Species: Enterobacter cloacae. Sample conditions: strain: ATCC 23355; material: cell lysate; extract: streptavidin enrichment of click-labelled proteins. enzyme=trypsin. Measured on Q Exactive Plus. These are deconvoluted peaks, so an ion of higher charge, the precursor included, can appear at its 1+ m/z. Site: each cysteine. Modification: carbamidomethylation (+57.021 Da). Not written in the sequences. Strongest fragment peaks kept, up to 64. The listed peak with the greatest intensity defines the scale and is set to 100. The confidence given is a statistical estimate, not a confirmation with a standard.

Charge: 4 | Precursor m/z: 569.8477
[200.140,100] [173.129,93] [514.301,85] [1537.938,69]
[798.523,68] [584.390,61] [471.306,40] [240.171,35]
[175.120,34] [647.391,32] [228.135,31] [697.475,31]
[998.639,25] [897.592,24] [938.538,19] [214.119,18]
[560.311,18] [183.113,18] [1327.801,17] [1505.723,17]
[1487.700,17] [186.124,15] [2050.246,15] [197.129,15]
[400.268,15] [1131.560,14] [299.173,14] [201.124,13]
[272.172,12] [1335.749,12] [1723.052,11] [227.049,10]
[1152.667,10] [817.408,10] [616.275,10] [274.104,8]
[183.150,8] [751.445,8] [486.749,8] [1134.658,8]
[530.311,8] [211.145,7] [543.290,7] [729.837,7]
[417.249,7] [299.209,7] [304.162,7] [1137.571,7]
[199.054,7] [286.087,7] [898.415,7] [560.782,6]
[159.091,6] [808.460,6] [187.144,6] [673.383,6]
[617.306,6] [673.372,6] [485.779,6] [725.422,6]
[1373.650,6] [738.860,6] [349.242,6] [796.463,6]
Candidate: NIAAALGKPLSELTVTILAKPR
Confidence: 0.99
Modified residues: none
Chemical formula: C103H182N28O29
Theoretical neutral mass: 2275.3628 Da
Error: -0.5 ppm
Share of listed intensity explained: 60%
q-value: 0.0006
Protein match: Fructose-1,6-bisphosphatase (glpX, A0A7H8UBF7)
Precursor neutral mass: 2275.362 Da
Order taken from the database: N1-I2, A4-L6, G7-K8, P9-L10, S11-L13
Identified fragments:
173.129 int. LS-CO
175.120 y1
183.113 int. LS-H2O
183.150 int. PL-CO
186.124 int. GK
200.140 a2
201.124 int. LS
211.145 int. PL
214.119 int. AAA
228.135 b2
272.172 y2
299.173 b3
299.209 int. LGK
349.242 y6 2+
400.268 y3
471.306 y4
584.390 y5
697.475 y6
798.523 y7
897.592 y8
998.639 y9
1327.801 y12
1537.938 y14
1723.052 y16